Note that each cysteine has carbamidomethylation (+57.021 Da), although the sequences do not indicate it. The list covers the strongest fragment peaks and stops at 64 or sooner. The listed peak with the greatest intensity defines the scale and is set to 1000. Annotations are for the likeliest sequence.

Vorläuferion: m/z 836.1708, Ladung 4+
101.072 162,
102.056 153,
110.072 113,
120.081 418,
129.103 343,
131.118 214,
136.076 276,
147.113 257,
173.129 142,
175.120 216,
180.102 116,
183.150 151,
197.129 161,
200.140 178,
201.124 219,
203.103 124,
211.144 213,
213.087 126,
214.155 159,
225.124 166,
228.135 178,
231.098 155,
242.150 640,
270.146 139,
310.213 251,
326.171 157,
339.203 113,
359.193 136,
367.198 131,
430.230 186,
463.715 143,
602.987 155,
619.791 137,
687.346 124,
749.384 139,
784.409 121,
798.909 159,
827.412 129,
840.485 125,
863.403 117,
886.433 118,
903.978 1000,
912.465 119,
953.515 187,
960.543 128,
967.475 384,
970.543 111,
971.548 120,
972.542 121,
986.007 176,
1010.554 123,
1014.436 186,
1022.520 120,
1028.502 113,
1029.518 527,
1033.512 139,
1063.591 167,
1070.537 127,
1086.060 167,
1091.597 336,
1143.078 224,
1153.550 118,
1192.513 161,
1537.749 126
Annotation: y1 +K (147.113), y13++ (784.409), y15++ +QQ (912.465), y16++ +F (986.007), y17++ +S (1029.518), y18++ +I (1086.060), y19++ +N (1143.078), b2 +QL (242.150), y1-H2O (129.103), b2-NH3 (225.124), b3-NH3 (326.171), b10-H2O (1153.550), b18-H2O++ (1033.512), a1 (101.072), a2 (214.155), E immonium (102.056), H immonium (110.072), F immonium (120.081)
Matches:
#1 QLTEEQNTLNISFQQATHQLEEKENQIK (confidence 0.90)
PTMs: none; Share of listed intensity explained: 33%; Bond coverage: 8 of 27; Source protein: Golgin subfamily A member 4 (GOLGA4, Q13439); Residues: 1280-1307; Protein's organism: Homo sapiens

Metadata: The sample was obtained from Homo sapiens. Recorded for this sample: material: kidney tissue; method: LC-MS/MS, Q Exactive HF. The proteins were cleaved with trypsin. Fragmentation = HCD.